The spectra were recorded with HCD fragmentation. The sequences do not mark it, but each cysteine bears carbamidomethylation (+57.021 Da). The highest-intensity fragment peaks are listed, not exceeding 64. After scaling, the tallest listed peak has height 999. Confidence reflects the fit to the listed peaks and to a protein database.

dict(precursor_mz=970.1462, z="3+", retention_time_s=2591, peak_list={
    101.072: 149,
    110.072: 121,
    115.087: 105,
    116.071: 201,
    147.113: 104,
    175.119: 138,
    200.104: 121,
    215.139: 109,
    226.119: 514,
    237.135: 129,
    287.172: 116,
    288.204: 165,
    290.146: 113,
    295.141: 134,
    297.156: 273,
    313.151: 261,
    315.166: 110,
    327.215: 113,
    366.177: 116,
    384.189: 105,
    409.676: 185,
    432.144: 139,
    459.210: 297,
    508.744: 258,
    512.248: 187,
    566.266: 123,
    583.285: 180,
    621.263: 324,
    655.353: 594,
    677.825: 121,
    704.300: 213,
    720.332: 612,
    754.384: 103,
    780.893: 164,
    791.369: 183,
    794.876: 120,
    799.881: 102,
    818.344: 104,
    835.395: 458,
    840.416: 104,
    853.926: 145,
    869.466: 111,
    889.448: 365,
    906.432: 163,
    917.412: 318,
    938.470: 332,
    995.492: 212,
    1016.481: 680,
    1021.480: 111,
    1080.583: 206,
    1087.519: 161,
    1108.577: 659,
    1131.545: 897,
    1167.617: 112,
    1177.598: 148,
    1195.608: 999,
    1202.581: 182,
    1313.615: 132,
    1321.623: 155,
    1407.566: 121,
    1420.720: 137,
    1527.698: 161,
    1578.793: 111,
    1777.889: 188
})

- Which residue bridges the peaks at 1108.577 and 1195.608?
  They sit 87.031 apart, and that matches serine (S) (residue mass 87.032).

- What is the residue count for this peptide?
  30 residues long.

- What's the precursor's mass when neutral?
  Using (m/z − 1.00728) × 3, the mass is 2907.417 Da.

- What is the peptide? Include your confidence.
    RVASGPSPGEGISPQSAQAPQAPGDN[+0.9840]HVVP: 99%

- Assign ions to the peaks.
  y1 at 116.071; y2 at 215.139; y8 at 835.395; y9 at 906.432; y11 at 1131.545; y12 at 1202.581; b3 at 327.215; b7 at 655.353; b10 at 938.470; b11 at 995.492; b12 at 1108.577; b13 at 1195.608; b15 at 1420.720; b16++ at 754.384; b17 at 1578.793; b18++ at 853.926; b19 at 1777.889; b19++ at 889.448; y7-H2O at 720.332; y10-H2O at 1016.481; y10-H2O++ at 508.744; y13-NH3 at 1313.615; y16-H2O++ at 799.881; b13-H2O at 1177.598; b17-H2O++ at 780.893; a12 at 1080.583; a13 at 1167.617; internal AQ at 200.104; internal PQ at 226.119; internal HV at 237.135; internal SPQ-H2O at 295.141; internal QAP at 297.156; internal SPQ at 313.151; internal VASG at 315.166; internal PQSA at 384.189; internal PQSAQ at 512.248; internal PQSAQA at 583.285; internal PGDN[+0.9840]HV at 621.263; imm Q at 101.072; imm H at 110.072